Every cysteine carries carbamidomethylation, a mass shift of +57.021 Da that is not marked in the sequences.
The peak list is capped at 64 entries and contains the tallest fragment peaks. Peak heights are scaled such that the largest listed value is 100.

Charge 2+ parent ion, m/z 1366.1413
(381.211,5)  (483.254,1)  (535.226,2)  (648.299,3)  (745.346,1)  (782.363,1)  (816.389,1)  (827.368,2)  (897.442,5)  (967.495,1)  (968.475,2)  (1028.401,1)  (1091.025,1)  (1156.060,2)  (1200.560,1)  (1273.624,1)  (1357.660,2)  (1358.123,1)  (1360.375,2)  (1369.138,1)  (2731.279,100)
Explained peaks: 381.211 -> y3+, 648.299 -> b6+, 745.346 -> b7+, 816.389 -> b8+, 897.442 -> y8+, 1156.060 -> y22++, 2731.279 -> precursor+
Possible peptides:
  DAFSNLPADDN(deam)SLISSSVSGSWVFSK, 0.45
Measured neutral mass: 2730.268 Da

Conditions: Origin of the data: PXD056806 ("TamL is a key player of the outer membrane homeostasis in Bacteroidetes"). The sample analysed here came from Flavobacterium johnsoniae. Conditions of this sample: medium: CYE medium. Proteins were digested with trypsin. The mass spectrometer was timsTOF Pro.